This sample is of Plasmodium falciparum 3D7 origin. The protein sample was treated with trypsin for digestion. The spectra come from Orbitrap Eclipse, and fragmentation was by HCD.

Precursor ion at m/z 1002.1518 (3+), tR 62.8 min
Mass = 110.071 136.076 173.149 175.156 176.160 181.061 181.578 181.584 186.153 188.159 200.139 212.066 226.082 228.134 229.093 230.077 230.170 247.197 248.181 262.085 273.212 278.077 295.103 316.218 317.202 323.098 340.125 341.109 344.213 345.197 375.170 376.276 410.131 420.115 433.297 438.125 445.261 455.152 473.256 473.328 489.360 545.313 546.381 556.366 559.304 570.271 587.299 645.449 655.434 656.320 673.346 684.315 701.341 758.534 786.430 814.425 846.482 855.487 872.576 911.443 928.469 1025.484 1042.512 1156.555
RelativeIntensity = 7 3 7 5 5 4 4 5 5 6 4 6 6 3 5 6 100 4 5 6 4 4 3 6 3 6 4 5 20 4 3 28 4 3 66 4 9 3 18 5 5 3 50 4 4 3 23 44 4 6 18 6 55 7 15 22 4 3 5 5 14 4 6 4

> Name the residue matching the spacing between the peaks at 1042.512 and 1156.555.
Spacing 114.043 -> asparagine (N), residue mass 114.043.

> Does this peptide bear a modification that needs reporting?
Yes, the peptide is modified: a TMT 6/10/11-plex tag on the N-terminus, oxidation on M16 and a TMT 6/10/11-plex tag on K22.

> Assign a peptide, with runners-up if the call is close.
{"(+229.16)-NENNINNNEDNQNDNM(+15.99)NIVLGK(+229.16)": "high"}

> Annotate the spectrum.
376.28 is y1 | 433.30 is y2 | 546.38 is y3 | 645.45 is y4 | 758.53 is y5 | 872.58 is y6 | 344.21 is b1 | 473.26 is b2 | 587.30 is b3 | 701.34 is b4 | 814.43 is b5 | 928.47 is b6 | 1042.51 is b7 | 1156.56 is b8 | 673.35 is y10-NH3^2 | 570.27 is b3-NH3 | 684.32 is b4-NH3 | 911.44 is b6-NH3 | 1025.48 is b7-NH3 | 316.22 is a1 | 445.26 is a2 | 559.30 is a3 | 786.43 is a5 | 200.14 is int. NI-CO | 228.13 is int. NI | 229.09 is int. NN | 230.08 is int. DN | 262.09 is int. NM(+15.99) | 375.17 is int. M(+15.99)NI | 230.17 is cleaved tag